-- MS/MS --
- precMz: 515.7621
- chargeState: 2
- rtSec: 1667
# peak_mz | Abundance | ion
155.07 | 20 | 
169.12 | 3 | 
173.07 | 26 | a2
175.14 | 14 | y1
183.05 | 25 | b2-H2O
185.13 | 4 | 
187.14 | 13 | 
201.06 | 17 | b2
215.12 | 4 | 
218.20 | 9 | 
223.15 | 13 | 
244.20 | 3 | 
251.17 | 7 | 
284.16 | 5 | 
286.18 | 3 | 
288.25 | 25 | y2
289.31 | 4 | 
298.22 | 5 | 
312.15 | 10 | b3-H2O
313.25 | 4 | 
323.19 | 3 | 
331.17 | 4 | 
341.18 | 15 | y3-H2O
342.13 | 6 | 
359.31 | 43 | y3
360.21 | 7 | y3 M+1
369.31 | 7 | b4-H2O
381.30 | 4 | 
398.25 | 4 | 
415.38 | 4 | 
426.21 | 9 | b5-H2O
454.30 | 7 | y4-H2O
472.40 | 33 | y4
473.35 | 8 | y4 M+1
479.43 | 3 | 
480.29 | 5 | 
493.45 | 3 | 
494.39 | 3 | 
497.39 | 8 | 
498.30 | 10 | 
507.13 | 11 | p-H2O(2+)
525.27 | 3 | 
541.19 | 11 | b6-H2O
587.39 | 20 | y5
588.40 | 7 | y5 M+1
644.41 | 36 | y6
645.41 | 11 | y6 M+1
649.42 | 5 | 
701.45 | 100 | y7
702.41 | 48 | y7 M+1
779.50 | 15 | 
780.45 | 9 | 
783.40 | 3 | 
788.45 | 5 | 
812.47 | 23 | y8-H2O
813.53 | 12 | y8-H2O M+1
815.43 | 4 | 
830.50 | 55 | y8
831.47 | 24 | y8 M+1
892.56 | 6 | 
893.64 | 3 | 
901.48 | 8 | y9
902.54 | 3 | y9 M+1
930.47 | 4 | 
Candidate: EAEGGDLALR (0.99)
PTMs: none | Elemental formula: C42H71N13O17 | Share of listed intensity explained: 74% | Cleavages seen: 9 of 9 | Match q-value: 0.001 | Residues the ladder does not order: none

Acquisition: Sample conditions: organism: enrichment culture (Acetobacterium wieringae and Comamonas sp.); material: cells; medium: H2/bicarbonate minimal medium; treatment: isoprene; time: 10 days. The protein sample was treated with trypsin for digestion. Precursors were fragmented using HCD; instrument: Orbitrap Fusion Lumos. Fragment masses are of low resolution, good to about 0.5 m/z.